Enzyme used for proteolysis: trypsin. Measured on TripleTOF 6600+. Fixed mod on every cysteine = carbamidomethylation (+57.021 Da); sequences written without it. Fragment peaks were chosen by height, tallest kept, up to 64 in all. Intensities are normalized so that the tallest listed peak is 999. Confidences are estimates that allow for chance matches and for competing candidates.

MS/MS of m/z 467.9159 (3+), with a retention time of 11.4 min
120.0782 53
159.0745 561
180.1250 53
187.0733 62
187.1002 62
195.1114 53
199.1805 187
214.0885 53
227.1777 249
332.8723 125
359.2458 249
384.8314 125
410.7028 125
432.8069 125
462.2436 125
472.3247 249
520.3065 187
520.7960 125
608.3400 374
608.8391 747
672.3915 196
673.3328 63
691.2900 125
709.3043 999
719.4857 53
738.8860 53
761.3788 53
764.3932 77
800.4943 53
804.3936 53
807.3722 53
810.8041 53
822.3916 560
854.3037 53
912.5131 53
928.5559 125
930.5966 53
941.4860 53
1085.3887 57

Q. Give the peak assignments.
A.
mz,ion
359.25,y3 +LAR
180.13,y3^2
472.32,y4 +L
672.39,y6 +EA
800.49,y7 +K
928.56,y8 +Q
608.34,y11^2 +SAE
187.07,b2 +DA
520.31,y9-H2O^2
520.80,y9-NH3^2
159.07,a2
462.24,parent-NH3^3

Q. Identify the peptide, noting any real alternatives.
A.
#1 DASAEQKEALLAR - secure

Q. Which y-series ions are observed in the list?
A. y3, y4, y6, y7, y8 and y11.

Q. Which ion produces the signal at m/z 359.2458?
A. Identity of m/z 359.2458: y3 - the last 3 residues (LAR), charge 1+.